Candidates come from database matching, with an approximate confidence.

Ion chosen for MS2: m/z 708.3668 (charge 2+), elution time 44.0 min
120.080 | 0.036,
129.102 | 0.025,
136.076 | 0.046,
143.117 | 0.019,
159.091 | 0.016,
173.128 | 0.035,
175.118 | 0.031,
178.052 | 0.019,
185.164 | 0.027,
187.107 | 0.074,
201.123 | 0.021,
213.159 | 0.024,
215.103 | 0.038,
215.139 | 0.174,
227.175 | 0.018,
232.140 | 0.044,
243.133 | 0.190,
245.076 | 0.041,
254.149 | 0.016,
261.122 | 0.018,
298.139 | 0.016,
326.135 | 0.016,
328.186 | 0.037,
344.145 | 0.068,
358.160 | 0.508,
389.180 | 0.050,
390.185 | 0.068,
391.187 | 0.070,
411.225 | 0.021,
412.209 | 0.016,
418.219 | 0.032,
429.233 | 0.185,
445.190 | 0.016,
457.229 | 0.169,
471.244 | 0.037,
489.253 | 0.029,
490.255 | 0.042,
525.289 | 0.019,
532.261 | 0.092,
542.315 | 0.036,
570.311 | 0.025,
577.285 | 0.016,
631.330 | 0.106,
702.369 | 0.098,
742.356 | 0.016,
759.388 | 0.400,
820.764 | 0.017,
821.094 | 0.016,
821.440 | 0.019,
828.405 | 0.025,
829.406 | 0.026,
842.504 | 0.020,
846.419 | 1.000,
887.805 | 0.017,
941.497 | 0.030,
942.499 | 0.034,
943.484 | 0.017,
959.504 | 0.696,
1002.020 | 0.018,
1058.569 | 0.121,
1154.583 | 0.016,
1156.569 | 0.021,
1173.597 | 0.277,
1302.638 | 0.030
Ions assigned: 175.118 = y1; 232.140 = y2; 418.219 = y3; 532.261 = y4; 631.330 = y5; 702.369 = y6; 759.388 = y7; 846.419 = y8; 959.504 = y9; 1058.569 = y10; 1173.597 = y11; 1302.638 = y12; 243.133 = b2; 358.160 = b3; 457.229 = b4; 570.311 = b5; 742.356 = y7-NH3; 828.405 = y8-H2O; 941.497 = y9-H2O; 1156.569 = y11-NH3; 215.139 = a2; 429.233 = a4; 542.315 = a5; 173.128 = internal-LS-CO; 185.164 = internal-VL-CO; 187.107 = internal-DV-CO; 201.123 = internal-LS; 213.159 = internal-VL; 215.103 = internal-DV; 245.076 = internal-ED; 326.135 = internal-EDV-H2O; 328.186 = internal-DVL; 344.145 = internal-EDV; 159.091 = imm W; 829.406 = y8-H2O 13C; 942.499 = y9-H2O 13C
Candidate peptides:
* LEDVLSGAVNWGR (prob. 0.99)
Chemical formula: C62H98N18O20 | Matched intensity: 87% | Bonds covered: 12 of 12 | Precursor neutral mass: 1414.719 Da | Stretches of unproven order: none

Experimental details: Proteins were proteolysed with trypsin. The peptide ions were fragmented by HCD; the mass spectrometer was LTQ Orbitrap Elite.